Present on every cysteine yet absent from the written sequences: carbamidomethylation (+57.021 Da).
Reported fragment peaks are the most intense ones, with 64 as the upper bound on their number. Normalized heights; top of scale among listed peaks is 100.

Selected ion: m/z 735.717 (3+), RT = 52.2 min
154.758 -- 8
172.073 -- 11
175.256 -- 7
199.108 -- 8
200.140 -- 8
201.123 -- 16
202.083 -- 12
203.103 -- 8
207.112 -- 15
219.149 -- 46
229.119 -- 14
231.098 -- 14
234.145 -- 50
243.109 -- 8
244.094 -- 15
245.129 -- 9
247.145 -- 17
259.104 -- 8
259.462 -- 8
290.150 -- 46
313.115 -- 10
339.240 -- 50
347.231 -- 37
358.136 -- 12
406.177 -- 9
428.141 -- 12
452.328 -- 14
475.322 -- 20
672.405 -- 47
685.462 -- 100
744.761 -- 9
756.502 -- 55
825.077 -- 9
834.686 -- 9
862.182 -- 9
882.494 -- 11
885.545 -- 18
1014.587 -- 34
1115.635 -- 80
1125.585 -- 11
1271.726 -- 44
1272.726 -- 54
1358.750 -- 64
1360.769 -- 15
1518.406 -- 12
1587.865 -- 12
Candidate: [Carbamyl]-VFSNGADLSGVTEEAPLKLSK
Confidence in the match: very strong, 99%
Lower-ranked matches: n/a
Mods: carbamylation on the N-terminus
Molecular formula: C96H157N25O34
Calculated mass: 2204.1325 Da
Observed mass: 2204.129 Da
Order taken from the database: V1-F2, S3-L8, G10-V11, P16-L17, S20-K21
Matched peaks: 234.145 is y2, 347.231 is y3, 475.322 is y4, 685.462 is y6, 756.502 is y7, 885.545 is y8, 1014.587 is y9, 1115.635 is y10, 1271.726 is y12, 1358.750 is y13, 290.150 is b2, 172.073 is internal NG, 201.123 is internal LS, 202.083 is internal SN, 203.103 is internal TE-CO, 229.119 is internal DL, 231.098 is internal TE, 243.109 is internal NGA, 244.094 is internal GAD, 259.104 is internal SNG, 339.240 is internal PLK, 358.136 is internal NGAD, 452.328 is internal PLKL, 1272.726 is y12 isotope

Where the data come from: Sample species: Homo sapiens. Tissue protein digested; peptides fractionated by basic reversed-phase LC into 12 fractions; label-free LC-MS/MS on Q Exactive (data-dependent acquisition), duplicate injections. Experimental condition: material: lung tissue; clinical group: adjacent non-tumor lung; method: label-free LC-MS/MS, Q Exactive, basic reversed-phase fractionation; fraction: bRPLC fraction 01. Peptides were produced with trypsin as the protease. Tandem mass spectra were obtained by HCD.